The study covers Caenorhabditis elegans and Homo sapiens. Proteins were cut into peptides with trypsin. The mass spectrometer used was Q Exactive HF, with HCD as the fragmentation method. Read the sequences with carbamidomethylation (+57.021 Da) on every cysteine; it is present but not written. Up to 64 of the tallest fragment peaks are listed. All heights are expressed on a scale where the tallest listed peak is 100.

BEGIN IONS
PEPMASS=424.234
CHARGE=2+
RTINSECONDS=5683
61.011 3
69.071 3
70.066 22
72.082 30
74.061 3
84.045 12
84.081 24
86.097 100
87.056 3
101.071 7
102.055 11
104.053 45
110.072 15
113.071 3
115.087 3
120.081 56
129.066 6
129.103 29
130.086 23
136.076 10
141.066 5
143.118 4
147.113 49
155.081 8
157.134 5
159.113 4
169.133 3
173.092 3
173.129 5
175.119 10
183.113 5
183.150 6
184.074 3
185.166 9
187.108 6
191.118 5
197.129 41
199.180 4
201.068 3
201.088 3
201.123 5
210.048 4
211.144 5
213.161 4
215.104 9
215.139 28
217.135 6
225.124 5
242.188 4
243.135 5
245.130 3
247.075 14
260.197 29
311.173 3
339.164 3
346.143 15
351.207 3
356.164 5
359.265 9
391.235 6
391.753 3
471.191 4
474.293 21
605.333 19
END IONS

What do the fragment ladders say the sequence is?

A neutral mass of 846.453 Da follows from the precursor at m/z 424.234 with charge 2+.

y series (read from the C-terminus; start 19.018, water plus a proton):
y1 147.113: +128.095 = K
y2 260.197: +113.084 = L/I
y3 359.265: +99.068 = V
y4 474.293: +115.028 = D
y5 605.333: +131.040 = M
Interval from the last y ion to the full peptide (MH+): 242.13 = a gap that may be E + L/I, or K + N (this step gives no order)

Partial sequence: [242.13]MDVLK. Mass does not tell L from I, so L stands for either.

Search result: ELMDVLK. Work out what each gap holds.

EL weighs 242.127, for the gap of 242.13.
Total: 846.452 Da calculated, 846.453 Da from the precursor.

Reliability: 98%
What each peak is:
| m/z | ion |
|---|---|
| 86.097 | immonium L/I |
| 147.113 | y1 |
| 104.053 | immonium M |
| 72.082 | immonium V |
| 129.103 | y1-H2O |
| 260.197 | y2 |
| 215.139 | a2 |
| 84.081 | immonium K-NH3 |
| 130.086 | y1-NH3 |
| 474.293 | y4 |
| 605.333 | y5 |
| 346.143 | int. MDV |
| 247.075 | int. MD |
| 84.045 | immonium E-H2O |
| 102.055 | a1 |
| 215.104 | int. DV |
| 359.265 | y3 |
| 185.166 | int. VL-CO |
| 187.108 | int. DV-CO |
| 217.135 | int. LM-CO |
| 356.164 | b3-H2O |
| 225.124 | b2-H2O |
| 243.135 | b2 |
| 242.188 | y2-H2O |
| 471.191 | b4-H2O |
| 213.161 | int. VL |
| 245.130 | int. LM |